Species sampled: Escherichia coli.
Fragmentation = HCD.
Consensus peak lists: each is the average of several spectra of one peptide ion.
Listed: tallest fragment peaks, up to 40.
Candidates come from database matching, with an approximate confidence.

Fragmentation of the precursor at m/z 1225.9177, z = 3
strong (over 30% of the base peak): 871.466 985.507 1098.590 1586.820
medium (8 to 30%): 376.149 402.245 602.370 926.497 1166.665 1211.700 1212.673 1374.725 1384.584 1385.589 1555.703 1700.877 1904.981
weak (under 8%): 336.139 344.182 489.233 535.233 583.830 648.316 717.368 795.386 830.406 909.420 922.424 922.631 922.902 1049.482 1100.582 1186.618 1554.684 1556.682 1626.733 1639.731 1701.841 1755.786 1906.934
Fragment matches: 871.466 (y(8)) | 985.507 (y(9)) | 1586.820 (y(14)) | 1098.590 (y(10)) | 602.370 (y(5)) | 376.149 (internal PDY) | 1211.700 (y(11)) | 1700.877 (y(15)) | 1904.981 (y(17)) | 1374.725 (y(12)) | 402.245 (y(3)) | 1554.684 (b(16)-NH3) | 717.368 (y(6)) | 489.233 (internal PDYI) | 1755.786 (y(34)-H2O^2)
Match: M[Oxidation]FGAQLFNGTSADSGATVGFNPDYILNPGDSIQVR (very likely); or MFGAQLFNGTSADSGATVGFNP[Oxidation]DYILNPGDSIQVR (long shot)
PTMs: oxidation on M1; Calculated monoisotopic mass: 3674.7311 Da; Explained intensity: 62%; Residues the ladder does not order: M1-V18, G19-F20, P22-D23, P28-G29, S31-I32, Q33-R35